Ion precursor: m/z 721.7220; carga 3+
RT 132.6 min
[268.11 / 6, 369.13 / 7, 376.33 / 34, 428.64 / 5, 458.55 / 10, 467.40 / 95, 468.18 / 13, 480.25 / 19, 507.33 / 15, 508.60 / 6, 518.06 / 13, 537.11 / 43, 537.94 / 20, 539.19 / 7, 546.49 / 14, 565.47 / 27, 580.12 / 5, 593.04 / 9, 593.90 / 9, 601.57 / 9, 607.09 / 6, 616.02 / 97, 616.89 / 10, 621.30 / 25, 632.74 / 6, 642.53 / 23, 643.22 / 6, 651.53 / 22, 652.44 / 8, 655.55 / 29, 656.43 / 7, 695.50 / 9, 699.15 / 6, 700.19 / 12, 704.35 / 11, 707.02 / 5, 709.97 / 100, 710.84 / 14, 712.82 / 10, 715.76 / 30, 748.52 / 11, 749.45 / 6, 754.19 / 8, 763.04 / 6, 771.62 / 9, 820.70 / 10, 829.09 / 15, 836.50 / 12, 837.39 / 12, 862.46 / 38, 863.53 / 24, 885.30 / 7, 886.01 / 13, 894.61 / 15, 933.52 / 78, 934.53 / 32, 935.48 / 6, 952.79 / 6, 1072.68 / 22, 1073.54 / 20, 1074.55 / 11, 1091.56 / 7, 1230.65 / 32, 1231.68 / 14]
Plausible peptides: {"(tmt)-EEIFNPLGTPSQNMK(tmt)": "99%"}
Modified residues: a TMT 6/10/11-plex tag on the N-terminus and a TMT 6/10/11-plex tag on K15; Calculated mass: 2162.1447 Da; Error: -0.3 ppm; Backbone bonds with an ion: 9 of 14; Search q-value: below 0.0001; Protein: Interferon-induced GTP-binding protein Mx2 (MX2, P20592); Location: 594-608; Measured neutral mass: 2162.144 Da
Assignments:
mz,ion
376.33,y1
507.33,y2
621.30,y3
836.50,y5
933.52,y6
467.40,y6²⁺
518.06,y7²⁺
1091.56,y8
546.49,y8²⁺
651.53,y10²⁺
748.52,b4
862.46,b5
1072.68,b7
537.11,b7²⁺
565.47,b8²⁺
1230.65,b9
616.02,b9²⁺
829.09,b13²⁺
894.61,b14²⁺
642.53,y10-H2O²⁺
655.55,b10-H2O²⁺
763.04,b12-H2O²⁺
715.76,parent-H2O³⁺
863.53,b5 M+1
934.53,y6 M+1
1231.68,b9 M+1

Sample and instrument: The sample was obtained from Homo sapiens. The protease used was trypsin. Instrument: Orbitrap Fusion, CID. Fragments were measured at unit resolution, so match them within 0.5 m/z.